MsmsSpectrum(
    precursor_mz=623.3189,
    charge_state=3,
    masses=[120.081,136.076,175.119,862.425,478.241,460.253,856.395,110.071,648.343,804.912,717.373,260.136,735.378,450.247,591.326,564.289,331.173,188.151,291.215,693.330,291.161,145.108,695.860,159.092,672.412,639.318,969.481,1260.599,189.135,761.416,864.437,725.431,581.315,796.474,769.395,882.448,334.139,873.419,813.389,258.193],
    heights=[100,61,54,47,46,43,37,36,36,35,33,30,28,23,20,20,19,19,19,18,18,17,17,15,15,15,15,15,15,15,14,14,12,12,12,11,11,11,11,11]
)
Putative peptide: [iTRAQ4plex]-DAFLGSFLYEYSRR
Assignment confidence: 99%
Close rivals: none close
Modified residues: an iTRAQ 4-plex tag on the N-terminus
Formula: C84[13C]3H126N21[15N]O24
Calculated monoisotopic mass: 1866.9386 Da
Explained intensity: 72%
Protein: Albumin (ALB, P02769)
Observed mass: 1866.935 Da
Order not fixed by the main ion series: Y9-E10, Y11-R13
Assigned peaks:
imm F	120.08
imm Y	136.08
cleaved tag	145.11
y(1)	175.12
b(1)	260.14
y(4)^2	291.16
b(2)	331.17
a(3)	450.25
b(3)	478.24
y(4)-NH3	564.29
y(4)	581.32
b(4)	591.33
y(10)^2	639.32
b(5)	648.34
y(5)-NH3	693.33
y(11)^2	695.86
b(6)-H2O	717.37
b(6)	735.38
y(12)^2	769.40
y(13)^2	804.91
y(6)-NH3	856.40
b(7)-H2O	864.44
y(6)	873.42
b(7)	882.45
y(7)-NH3	969.48
y(10)-NH3	1260.60

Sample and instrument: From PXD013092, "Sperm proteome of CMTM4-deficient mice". Organism: Mus musculus. Sample conditions: material: sperm; itraq mix: Cmtm4 knockout and wild type. Peptides were produced with trypsin as the protease. Instrument used: Q Exactive.